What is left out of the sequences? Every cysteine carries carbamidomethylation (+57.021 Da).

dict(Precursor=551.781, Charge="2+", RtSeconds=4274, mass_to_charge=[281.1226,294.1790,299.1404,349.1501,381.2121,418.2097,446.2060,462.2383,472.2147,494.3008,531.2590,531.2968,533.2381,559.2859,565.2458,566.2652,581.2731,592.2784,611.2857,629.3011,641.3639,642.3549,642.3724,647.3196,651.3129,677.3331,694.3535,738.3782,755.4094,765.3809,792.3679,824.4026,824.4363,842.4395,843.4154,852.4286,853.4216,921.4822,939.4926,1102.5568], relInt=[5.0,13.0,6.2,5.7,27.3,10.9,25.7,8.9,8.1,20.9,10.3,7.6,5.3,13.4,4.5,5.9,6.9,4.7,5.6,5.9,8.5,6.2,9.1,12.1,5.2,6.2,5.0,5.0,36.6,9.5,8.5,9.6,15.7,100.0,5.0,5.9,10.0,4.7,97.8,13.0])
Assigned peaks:
294.1790: y2
349.1501: internal SNF
381.2121: y3
446.2060: internal PSNF
494.3008: y4
559.2859: internal PSNFL
641.3639: y5
738.3782: y6-NH3
755.4094: y6
824.4363: y7-H2O
842.4395: y7
921.4822: y8-H2O
939.4926: y8
1102.5568: precursor
Rank 1: YPSNFLSFK, probability 0.99
Modifications: none
Calculated mass: 1101.5495 Da
Measured neutral mass: 1101.547 Da

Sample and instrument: Taxon: Schizosaccharomyces pombe 927. Experimental condition: material: mitochondria; extract: anti-cMyc immunoprecipitate. The proteins had been digested by trypsin. Spectra were acquired on timsTOF Pro.